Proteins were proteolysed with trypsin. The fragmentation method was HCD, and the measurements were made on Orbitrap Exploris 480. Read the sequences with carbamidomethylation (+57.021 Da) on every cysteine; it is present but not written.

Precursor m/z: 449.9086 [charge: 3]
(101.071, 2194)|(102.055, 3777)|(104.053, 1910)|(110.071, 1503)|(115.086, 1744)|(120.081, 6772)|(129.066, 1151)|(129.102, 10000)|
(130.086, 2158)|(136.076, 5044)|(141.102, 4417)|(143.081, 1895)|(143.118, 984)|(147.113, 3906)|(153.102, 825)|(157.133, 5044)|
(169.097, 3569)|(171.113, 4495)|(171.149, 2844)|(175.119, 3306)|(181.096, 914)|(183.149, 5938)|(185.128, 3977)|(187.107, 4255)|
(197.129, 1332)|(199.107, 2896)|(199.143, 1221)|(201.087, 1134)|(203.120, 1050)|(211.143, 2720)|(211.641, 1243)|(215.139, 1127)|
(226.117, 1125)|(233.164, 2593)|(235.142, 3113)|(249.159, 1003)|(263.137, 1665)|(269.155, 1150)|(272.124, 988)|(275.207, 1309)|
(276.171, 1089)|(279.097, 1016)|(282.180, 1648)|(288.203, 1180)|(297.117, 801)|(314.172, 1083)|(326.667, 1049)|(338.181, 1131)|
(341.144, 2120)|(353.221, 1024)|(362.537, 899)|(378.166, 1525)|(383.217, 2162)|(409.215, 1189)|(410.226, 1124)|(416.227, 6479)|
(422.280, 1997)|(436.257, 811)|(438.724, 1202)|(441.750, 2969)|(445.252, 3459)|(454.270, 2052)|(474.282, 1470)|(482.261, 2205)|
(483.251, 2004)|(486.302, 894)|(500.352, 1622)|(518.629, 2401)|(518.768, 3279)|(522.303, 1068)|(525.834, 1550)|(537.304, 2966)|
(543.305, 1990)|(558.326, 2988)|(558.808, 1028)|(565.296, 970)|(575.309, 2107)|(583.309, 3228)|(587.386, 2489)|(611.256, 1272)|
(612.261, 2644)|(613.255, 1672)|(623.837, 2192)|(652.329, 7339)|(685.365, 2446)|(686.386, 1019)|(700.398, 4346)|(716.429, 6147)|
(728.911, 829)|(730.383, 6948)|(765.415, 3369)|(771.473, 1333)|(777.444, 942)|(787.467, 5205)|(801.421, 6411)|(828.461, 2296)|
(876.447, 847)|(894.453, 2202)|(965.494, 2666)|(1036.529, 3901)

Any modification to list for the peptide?
Modifications to report: none.

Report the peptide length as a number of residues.
12 residues.

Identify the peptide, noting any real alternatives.
1. TPIAAELDDFKK - secure, 99%

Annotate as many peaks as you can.
102.06 is imm(E), 120.08 is imm(F), 129.10 is y1-H2O, 130.09 is y1-NH3, 147.11 is y1, 171.11 is a2, 181.10 is b2-H2O, 199.11 is b2, 211.64 is y3++, 269.16 is y4++, 272.12 is AAE internal, 275.21 is y2, 282.18 is PIA internal, 326.67 is y5++, 353.22 is PIAA internal, 416.23 is y11+++, 422.28 is y3, 436.26 is b5-H2O, 438.72 is y7-H2O++, 454.27 is b5, 482.26 is PIAAE internal, 483.25 is y8++, 518.77 is y9++, 537.30 is y4, 565.30 is b6-H2O, 575.31 is y10++, 583.31 is b6, 623.84 is y11++, 652.33 is y5, 765.42 is y6, 876.45 is y7-H2O, 894.45 is y7, 965.49 is y8, 1036.53 is y9
Likely interfering peptide: IAESLVLR [z=2] - 175.12 is y1, 185.13 is b2, 288.20 is y2, 314.17 is b3, 500.35 is y4, 587.39 is y5, 716.43 is y6, 787.47 is y7